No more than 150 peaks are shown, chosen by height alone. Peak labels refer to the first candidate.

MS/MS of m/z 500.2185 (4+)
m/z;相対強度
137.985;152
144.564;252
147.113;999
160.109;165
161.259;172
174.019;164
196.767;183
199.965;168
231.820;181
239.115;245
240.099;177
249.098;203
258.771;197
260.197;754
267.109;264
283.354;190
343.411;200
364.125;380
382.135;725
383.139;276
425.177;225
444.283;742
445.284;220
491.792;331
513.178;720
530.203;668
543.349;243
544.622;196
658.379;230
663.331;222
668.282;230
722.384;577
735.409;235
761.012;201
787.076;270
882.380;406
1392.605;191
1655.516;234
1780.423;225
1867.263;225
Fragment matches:
| m/z | ion |
|---|---|
| 147.11 | y1 |
| 260.20 | y2 |
| 444.28 | y4 |
| 382.14 | b3 |
| 513.18 | b4 |
| 364.13 | b3-H2O |
| 383.14 | b3 iso1 |
| 267.11 | b2 |
| 239.12 | a2 |
| 543.35 | y5 |
| 668.28 | internal PSTHNM |
| 658.38 | y6 |
| 663.33 | y12^2+ |
| 445.28 | y4 iso1 |
| 249.10 | b2-H2O |
Interpretation: HEDMC[Carbamidomethyl]PSTHNMDVPSIK
Est. probability: 0.99
PTMs: carbamidomethylation on C5 | Chemical formula: C81H128N24O29S3 | Monoisotopic mass: 1996.8441 Da | Backbone bonds with an ion: 9 of 16 | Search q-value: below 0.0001 | Precursor neutral mass: 1996.845 Da

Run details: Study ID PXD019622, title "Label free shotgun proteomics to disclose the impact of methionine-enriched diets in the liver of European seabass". The sample was taken from Dicentrarchus labrax. European seabass juveniles were fed plant-based diets with four dietary methionine levels (0.77%, 1%, 1.36% and 1.66% w/w; 1% is the reference diet) for 85 days in triplicate tanks. Liver proteomes of three fish per tank (nine per diet) were compared by label-free shotgun proteomics to assess the hepatic response to methionine supplementation. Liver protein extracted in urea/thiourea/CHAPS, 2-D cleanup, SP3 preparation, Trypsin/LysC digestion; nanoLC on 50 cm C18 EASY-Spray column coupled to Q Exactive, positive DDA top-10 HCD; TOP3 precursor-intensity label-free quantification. Conditions of this sample: material: liver; time: 85 days of feeding. The peptides come from proteins digested with trypsin. The experiment used Q Exactive as its mass spectrometer.